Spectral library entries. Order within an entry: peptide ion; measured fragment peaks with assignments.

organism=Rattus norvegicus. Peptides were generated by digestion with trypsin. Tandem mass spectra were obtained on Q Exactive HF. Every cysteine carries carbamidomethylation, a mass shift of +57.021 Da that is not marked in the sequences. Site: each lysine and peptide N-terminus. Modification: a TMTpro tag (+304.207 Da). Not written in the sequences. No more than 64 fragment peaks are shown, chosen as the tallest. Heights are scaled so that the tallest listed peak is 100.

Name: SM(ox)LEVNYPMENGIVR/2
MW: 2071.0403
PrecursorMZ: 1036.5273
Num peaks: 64
138.055 1
175.119 6 y1+
230.170 3
233.180 2
257.161 1 y2-NH3+
305.214 3 whole tag
358.143 1 PME internal
364.251 3 a1+
392.246 6 b1+
444.292 2 y4+
475.284 2 b2-CH4SO+
529.207 1 PMENG internal
534.357 1
539.282 2 b2+
541.309 2 y5-NH3+
558.335 7 y5+
588.367 3 b3-CH4SO+
652.366 2 b3+
687.378 1 y6+
689.415 1
717.410 8 b4-CH4SO+
781.408 4 b4+
816.478 4 b5-CH4SO+
880.480 2 b5+
898.444 2 y8-NH3+
915.471 15 y8+
930.521 6 b6-CH4SO+
994.519 4 b6+
1061.510 1 y9-NH3+
1065.589 2
1078.534 7 y9+
1093.584 7 b7-CH4SO+
1157.583 4 b7+
1175.551 2 y10-NH3+
1192.577 11 y10+
1291.646 12 y11+
1420.688 7 y12+
1474.703 1
1533.771 6 y13+
1590.792 4
1616.809 5 y14-CH4SO+
1621.785 1 b12-CH4SO+
1703.839 3
1760.858 1
1776.871 4
1779.887 2
1830.890 5
1834.906 6
1847.912 32
1851.925 41
1865.948 3
1876.911 3
1882.923 1
1895.897 2
1911.910 5
1915.924 7
1922.010 1
1937.970 8
1966.006 2
1991.028 9
2008.047 100
2055.027 4
2057.022 3
2072.046 26 prec+
Estimated confidence: 0.99

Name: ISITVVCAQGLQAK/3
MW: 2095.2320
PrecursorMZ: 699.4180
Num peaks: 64
110.071 6
120.081 5
143.118 5
186.087 6 QG internal
200.103 6 AQ internal
204.080 7 CA-CO internal
230.170 8
232.075 8 CA internal
249.102 5
257.124 7 AQG internal
260.106 6 VC internal
268.166 5
299.171 6 QGL internal
305.214 8 whole tag
323.225 4
360.134 10 CAQ internal
388.288 5
417.155 6 CAQG internal
418.298 18 b1+
451.320 67 y1+
505.330 15 b2+
521.354 4
522.357 71 y2+
552.368 6
600.404 5 b3-H2O+
618.415 25 b3+
632.406 14 y3-H2O+
633.389 21 y3-NH3+
650.416 48 y3+
684.352 11
689.358 6
701.452 68 b4-H2O+
718.460 5
719.462 85 b4+
763.500 13 y4+
790.536 8 a5+
797.436 10
800.520 65 b5-H2O+
802.441 7
803.496 5 y5-NH3+
817.529 5
818.530 100 b5+
820.521 39 y5+
917.599 87 b6+
930.568 6
931.554 7 y6-NH3+
948.580 8 y6+
986.621 17
1019.616 5 y7+
1049.635 4 a7+
1057.658 8
1077.630 20 b7+
1148.667 11 b8+
1179.648 5 y8+
1310.718 5
1328.734 7
1333.747 36 b10+
1337.633 5
1441.817 12
1465.692 9
1578.776 5
1652.910 12
1707.819 20
1806.885 6
Estimated confidence: 0.99

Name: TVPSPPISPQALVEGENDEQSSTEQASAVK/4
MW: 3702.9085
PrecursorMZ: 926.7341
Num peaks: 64
115.087 4
138.055 6
226.119 22 PQ internal
230.170 5
240.098 5 EQ-H2O internal
258.108 4 EQ internal
280.202 4
297.156 30 PQA internal
305.214 4 whole tag
308.197 5 PPI internal
313.152 6 SPQ internal
377.219 4
382.245 5
384.188 9 SPQA internal
395.229 15 SPPI internal
406.262 15 b1+
410.240 14 PQAL internal
450.317 4
451.320 82 y1+
487.320 5 b2-H2O+
497.272 7
505.331 58 b2+
509.309 9 PQALV internal
527.174 4
550.389 68 y2+
579.312 4 PSPPIS internal
596.341 5
620.340 6 PPISPQ internal
621.426 31 y3+
638.351 6 PQALVE internal
661.421 6 a4+
671.405 28 b4-H2O+
688.413 4
689.416 77 b4+
691.381 8
708.458 67 y4+
724.468 4
768.458 9 b5-H2O+
779.495 35 y5+
786.468 9 b5+
804.467 8
875.463 4
883.521 8 b6+
889.543 4 y6-H2O+
890.528 5 y6-NH3+
903.531 6
907.554 15 y6+
968.611 10 a7+
996.605 54 b7+
1032.574 4
1036.597 10 y7+
1055.643 5 a8+
1065.627 18 b8-H2O+
1083.638 100 b8+
1137.645 8 y8+
1180.690 4 b9+
1224.677 8 y9+
1308.749 14 b10+
1311.711 10 y10+
1361.772 9 b11-H2O+
1379.783 63 b11+
1492.871 14 b12+
1591.938 4 b13+
1789.040 8
Estimated confidence: 0.99

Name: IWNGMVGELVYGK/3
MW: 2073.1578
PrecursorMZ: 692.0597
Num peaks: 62
136.076 11 immonium Y
157.097 4 VG internal
159.076 1 GE-CO internal
170.045 1
185.165 3 LV-CO internal
187.071 9 GE internal
197.128 1
203.121 1
213.160 1 LV internal
215.139 1 EL-CO internal
230.170 4
233.180 2
235.144 3
243.134 2 EL internal
258.145 1
286.140 10 VGE internal
288.137 1 GMV internal
300.155 5 GEL internal
301.129 1 WN internal
305.214 4 whole tag
336.204 2 y3++
371.229 1
388.287 1
390.303 3 a1+
399.223 2 VGEL internal
418.298 16 b1+
451.320 14 y1+
507.338 2
508.341 60 y2+
604.377 8 b2+
653.393 1 y3-H2O+
670.401 2
671.404 80 y3+
718.420 15 b3+
757.429 2 b4-H2O+
770.473 23 y4+
774.440 1
775.442 100 b4+
813.457 5
830.484 10
859.465 1
878.487 11 a5+
883.557 5 y5+
889.456 7 b5-NH3+
905.481 1
906.482 97 b5+
918.480 2
977.557 3 a6+
988.524 3 b6-NH3+
1005.550 29 b6+
1017.552 2
1034.578 2 a7+
1044.554 3 b7-H2O+
1062.572 22 b7+
1069.621 3 y7+
1145.606 1
1163.619 4 a8+
1173.602 2 b8-H2O+
1174.590 2 b8-NH3+
1191.614 41 b8+
1304.700 7 b9+
1403.768 1 b10+
Estimated confidence: 0.99